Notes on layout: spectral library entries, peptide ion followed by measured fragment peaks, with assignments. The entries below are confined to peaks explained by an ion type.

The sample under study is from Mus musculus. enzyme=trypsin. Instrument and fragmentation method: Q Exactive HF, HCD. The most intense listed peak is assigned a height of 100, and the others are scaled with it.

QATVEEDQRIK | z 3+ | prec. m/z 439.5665
(101.07; 12) a1
(102.06; 64) immonium E
(129.10; 94) y1-18
(130.09; 48) y1-17
(145.10; 25) internal AT-28
(147.11; 58) y1
(155.08; 48) internal AT-18
(172.11; 16) a2
(173.09; 16) internal AT
(173.13; 100) internal TV-28
(182.09; 25) b2-18
(183.08; 24) b2-17
(201.12; 32) internal TV
(229.12; 20) internal VE
(264.17; 35) y4-17(2+)
(272.68; 85) y4(2+)
(283.14; 21) b3-18
(284.12; 14) b3-17
(330.20; 32) y5(2+)
(382.21; 30) b4-18
(385.71; 24) y6-18(2+)
(394.72; 30) y6(2+)
(416.30; 14) y3
(433.56; 75) prec-18(3+)
(450.23; 85) y7-18(2+)
(459.24; 87) y7(2+)
(508.77; 63) y8(2+)
(511.25; 41) b5-18
(520.25; 32) b9-18(2+)
(527.34; 14) y4-17
(544.36; 66) y4
(559.30; 37) y9(2+)
(659.39; 45) y5
(755.32; 16) b7-18
(788.43; 49) y6
(917.47; 65) y7
P(correct): 99%

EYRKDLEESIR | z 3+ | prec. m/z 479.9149
(102.05; 22) a1
(136.07; 25) immonium Y
(173.13; 31) internal SI-28
(175.12; 64) y1
(201.12; 23) internal SI
(243.13; 10) internal LE
(265.12; 14) a2
(288.20; 14) y2
(337.67; 53) b5-18(2+)
(364.70; 17) y6-18(2+)
(365.19; 19) y6-17(2+)
(375.23; 54) y3
(394.21; 11) b6-18(2+)
(431.22; 53) y7(2+)
(473.91; 66) prec-18(3+)
(486.26; 12) y4-18
(504.28; 100) y4
(615.31; 24) y5-18
(633.32; 58) y5
(674.32; 23) b5-18
(692.33; 16) b5
(728.39; 11) y6-18
(729.37; 22) y6-17
(746.40; 43) y6
(861.43; 63) y7
P(correct): 99%

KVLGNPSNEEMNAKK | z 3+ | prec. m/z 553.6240
(129.10; 100) y1-18
(130.09; 16) y1-17
(147.11; 34) y1
(275.21; 7) y2
(285.15; 11) internal LGN
(324.23; 7) b3-17
(460.29; 11) y4
(495.29; 54) b5-17
(512.32; 27) b5
(574.28; 23) y10(2+)
(591.33; 14) y5
(716.34; 9) y13(2+)
(720.37; 18) y6
(810.45; 11) b8
(849.42; 19) y7
(946.43; 18) y8-17
(963.46; 33) y8
(1050.49; 10) y9
(1147.55; 13) y10
P(correct): 99%